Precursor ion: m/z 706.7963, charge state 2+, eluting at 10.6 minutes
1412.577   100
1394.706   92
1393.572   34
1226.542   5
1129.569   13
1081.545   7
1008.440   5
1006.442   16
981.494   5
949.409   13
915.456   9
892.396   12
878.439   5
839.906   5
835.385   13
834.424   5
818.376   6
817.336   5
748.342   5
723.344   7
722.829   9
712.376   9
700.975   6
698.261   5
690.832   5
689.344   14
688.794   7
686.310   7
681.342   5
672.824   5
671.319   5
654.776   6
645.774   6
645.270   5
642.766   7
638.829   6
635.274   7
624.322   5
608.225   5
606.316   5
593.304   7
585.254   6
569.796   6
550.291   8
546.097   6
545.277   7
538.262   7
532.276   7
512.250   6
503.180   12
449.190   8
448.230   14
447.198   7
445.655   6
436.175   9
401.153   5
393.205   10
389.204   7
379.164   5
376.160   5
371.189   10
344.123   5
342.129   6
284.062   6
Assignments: y3 +WRS (448.230), y6 +EGN (748.342), y7 +S (835.385), y8 +G (892.396), y9 +G (949.409), y10 +G (1006.442), y11²⁺ +Y (585.254), y12 +G (1226.542), b6-H2O (503.180), b13-H2O²⁺ (645.270), b13-NH3²⁺ (645.774)
Peptide call: EGGYGGGSEGNWRS
Assignment confidence: very strong
Next best: none found
Modified residues: none | Elemental formula: C58H81N19O23 | Calculated mass: 1411.5753 Da | Precursor error: +2.0 ppm | Explained intensity: 16% | Bond coverage: 8 of 13 | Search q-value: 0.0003 | Order not fixed by the main ion series: E1-G2, E9-N11, W12-S14

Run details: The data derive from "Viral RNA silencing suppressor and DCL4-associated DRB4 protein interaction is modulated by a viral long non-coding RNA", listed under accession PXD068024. Taxon: Nicotiana benthamiana. The sample: material: leaf; treatment: TurboID-EYFP-p14 (bait); extract: streptavidin enrichment of biotinylated proteins; dose: 200 µM biotin; time: 40 h post-infiltration plus 6 h biotin; method: timsTOF Pro 2, DDA. The peptides result from digestion with trypsin.